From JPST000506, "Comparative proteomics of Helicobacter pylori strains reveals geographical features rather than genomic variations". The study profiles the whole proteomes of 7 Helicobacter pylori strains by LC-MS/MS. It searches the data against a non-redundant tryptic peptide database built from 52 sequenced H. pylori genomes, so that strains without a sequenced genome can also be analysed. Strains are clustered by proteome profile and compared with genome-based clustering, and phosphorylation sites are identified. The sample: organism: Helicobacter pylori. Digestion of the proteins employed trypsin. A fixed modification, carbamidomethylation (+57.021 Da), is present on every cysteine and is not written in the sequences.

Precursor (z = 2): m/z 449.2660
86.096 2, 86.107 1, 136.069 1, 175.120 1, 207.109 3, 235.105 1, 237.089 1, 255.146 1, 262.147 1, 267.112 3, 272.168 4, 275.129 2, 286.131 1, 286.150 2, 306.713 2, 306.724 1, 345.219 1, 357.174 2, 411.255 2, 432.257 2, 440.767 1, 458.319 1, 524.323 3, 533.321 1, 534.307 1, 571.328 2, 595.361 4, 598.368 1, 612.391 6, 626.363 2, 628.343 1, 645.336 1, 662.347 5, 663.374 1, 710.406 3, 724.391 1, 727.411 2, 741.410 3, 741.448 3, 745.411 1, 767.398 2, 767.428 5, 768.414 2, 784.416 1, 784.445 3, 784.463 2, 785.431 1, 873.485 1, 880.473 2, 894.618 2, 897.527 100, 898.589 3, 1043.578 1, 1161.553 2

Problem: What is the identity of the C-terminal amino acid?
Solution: Arginine (R).

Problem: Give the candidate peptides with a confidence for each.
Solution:
1. LGDALRPR (prob. 99%)

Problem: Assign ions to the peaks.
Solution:
86.096: Imm-L/I
175.120: y1
255.146: y2-17
272.168: y2
357.174: b4
524.323: y4-17
595.361: y5-17
598.368: a6
612.391: y5
626.363: b6
710.406: y6-17
727.411: y6
767.428: y7-17
784.445: y7
897.527: precursor